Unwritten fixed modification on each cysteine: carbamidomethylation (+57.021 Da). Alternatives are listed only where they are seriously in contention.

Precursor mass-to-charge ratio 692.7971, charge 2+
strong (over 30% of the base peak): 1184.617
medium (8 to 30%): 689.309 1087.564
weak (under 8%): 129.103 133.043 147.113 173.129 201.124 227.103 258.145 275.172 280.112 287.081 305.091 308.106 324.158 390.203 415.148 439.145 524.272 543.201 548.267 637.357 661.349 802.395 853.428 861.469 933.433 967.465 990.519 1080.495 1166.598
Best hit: GSCFMIPSDDQK
Match confidence: almost certain
Molecular formula: C57H89N15O21S2 | Calculated mass: 1383.5799 Da | Error: -0.2 ppm | Share of listed intensity explained: 22% | Cleavages seen: 7 of 11 | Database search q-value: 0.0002 | Precursor neutral mass: 1383.580 Da
Explained peaks: 147.113 = y_1, 275.172 = y_2, 390.203 = y_3, 689.309 = y_6, 802.395 = y_7, 933.433 = y_8, 1080.495 = y_9, 305.091 = b_3, 129.103 = y_1-H2O, 258.145 = y_2-NH3, 287.081 = b_3-H2O, 133.043 = imm(C(cam))

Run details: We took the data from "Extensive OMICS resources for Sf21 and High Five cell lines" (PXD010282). Organisms in this study: Spodoptera frugiperda and Trichoplusia ni. Cleavage enzyme: trypsin. The peak lists were processed by MaxQuant, which moves fragments of known charge to their 1+ m/z.